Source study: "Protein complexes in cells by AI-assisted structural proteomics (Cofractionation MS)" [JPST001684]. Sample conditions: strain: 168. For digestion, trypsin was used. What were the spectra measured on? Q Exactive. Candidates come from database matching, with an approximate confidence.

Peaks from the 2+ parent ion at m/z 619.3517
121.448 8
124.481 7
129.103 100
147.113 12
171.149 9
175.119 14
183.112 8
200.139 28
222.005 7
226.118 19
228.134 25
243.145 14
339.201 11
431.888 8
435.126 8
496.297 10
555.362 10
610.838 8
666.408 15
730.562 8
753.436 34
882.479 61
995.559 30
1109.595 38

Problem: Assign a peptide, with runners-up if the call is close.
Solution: KNIESGIAHIR
Probability correct: 0.99

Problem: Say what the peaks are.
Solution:
y1 175.119
int. NI-CO 200.139
b2-NH3 226.118
int. NI 228.134
b2 243.145
b3-NH3 339.201
y4 496.297
p-NH3^2 610.838
y6 666.408
y7 753.436
y8 882.479
y9 995.559
y10 1109.595

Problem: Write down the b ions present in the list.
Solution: b2.

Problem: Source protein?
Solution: Small ribosomal subunit protein uS11 (rpsK, P04969), residues 16 to 26.

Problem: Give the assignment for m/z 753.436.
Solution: The ion y7 accounts for m/z 753.436: the last 7 residues (SGIAHIR), charge 1+.

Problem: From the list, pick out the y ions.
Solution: y1, y4, y6, y7, y8, y9 and y10.